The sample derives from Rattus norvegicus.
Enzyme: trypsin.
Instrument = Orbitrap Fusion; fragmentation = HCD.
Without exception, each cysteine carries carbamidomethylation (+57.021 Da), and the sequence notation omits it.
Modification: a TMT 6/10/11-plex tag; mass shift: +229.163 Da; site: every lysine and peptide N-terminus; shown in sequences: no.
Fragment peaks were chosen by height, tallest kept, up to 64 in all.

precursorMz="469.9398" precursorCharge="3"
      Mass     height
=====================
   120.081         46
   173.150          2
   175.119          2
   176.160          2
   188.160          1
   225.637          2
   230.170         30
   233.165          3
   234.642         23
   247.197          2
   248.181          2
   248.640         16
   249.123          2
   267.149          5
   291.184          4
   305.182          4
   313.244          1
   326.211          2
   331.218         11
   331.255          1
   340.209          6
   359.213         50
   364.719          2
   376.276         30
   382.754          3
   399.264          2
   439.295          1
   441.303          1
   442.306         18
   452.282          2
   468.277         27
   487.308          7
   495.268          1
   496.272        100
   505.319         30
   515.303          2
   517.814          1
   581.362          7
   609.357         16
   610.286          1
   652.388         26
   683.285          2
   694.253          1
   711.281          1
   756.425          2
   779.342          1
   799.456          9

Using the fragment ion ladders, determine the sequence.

Neutral precursor mass: 1406.798 Da, from m/z 469.9398 at charge 3+.

The y ladder begins at 19.018 (water plus a proton) and is read from the C-terminus:
y1 376.276: +357.258 = K(+229.16)
y2 505.319: +129.043 = E
y3 652.388: +147.069 = F
y4 799.456: +147.068 = F
Intact peptide (MH+) less the final y ion: 608.35 = a stretch that the mass alone does not identify

b series, reading in from the N-terminus, initial value a proton (1.007):
b1 359.213: +358.206 = E with the terminal +229.16
b2 496.272: +137.059 = H
b3 609.357: +113.085 = L/I
b4 756.425: +147.068 = F
From the last b ion to the whole peptide (MH+, less water): 633.37 = a stretch that the mass alone does not identify

The matching peptide is EHLFFEK; 1406.796 Da is its calculated mass. These steps cannot tell L from I.

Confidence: 0.99
Matched peaks: 120.081 Imm-F | 230.170 tag ion | 248.640 b2++ | 305.182 b3++ | 331.218 a1+ | 359.213 b1+ | 376.276 y1+ | 468.277 a2+ | 487.308 y2-H2O+ | 496.272 b2+ | 505.319 y2+ | 581.362 a3+ | 609.357 b3+ | 652.388 y3+ | 756.425 b4+ | 799.456 y4+